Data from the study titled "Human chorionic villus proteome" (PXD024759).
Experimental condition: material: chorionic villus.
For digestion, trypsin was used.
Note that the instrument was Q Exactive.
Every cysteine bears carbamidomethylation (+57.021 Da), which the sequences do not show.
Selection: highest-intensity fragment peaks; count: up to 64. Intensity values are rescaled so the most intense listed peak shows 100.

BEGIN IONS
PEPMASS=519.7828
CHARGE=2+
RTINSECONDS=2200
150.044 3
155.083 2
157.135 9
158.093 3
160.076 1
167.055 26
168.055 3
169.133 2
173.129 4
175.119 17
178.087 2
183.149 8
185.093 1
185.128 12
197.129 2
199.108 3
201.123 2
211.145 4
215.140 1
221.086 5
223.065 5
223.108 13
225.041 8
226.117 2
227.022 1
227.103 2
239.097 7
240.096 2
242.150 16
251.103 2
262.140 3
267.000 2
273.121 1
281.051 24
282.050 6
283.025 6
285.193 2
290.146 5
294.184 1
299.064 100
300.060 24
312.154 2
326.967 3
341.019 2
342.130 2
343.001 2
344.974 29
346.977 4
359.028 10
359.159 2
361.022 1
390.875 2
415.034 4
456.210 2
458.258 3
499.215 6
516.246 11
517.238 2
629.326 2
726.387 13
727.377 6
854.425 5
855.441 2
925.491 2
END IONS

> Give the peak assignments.
157.135 a2 | 158.093 y1-NH3 | 175.119 y1 | 185.128 b2 | 226.117 int GAP | 242.150 b3 | 273.121 y2-NH3 | 290.146 y2 | 342.130 int PED | 499.215 y4-NH3 | 516.246 y4 | 629.326 y5 | 726.387 y6 | 854.425 y8

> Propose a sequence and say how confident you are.
LAGAPLPEDR
Confidence in the match: secure, 99%

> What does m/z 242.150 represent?
You are looking at b3 at m/z 242.150, which corresponds to the first 3 residues (LAG), charge 1+.

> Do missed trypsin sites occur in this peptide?
No, none.

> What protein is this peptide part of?
Steryl-sulfatase (STS, P08842), residues 410 to 419.

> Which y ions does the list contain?
y1, y2, y4, y5, y6 and y8.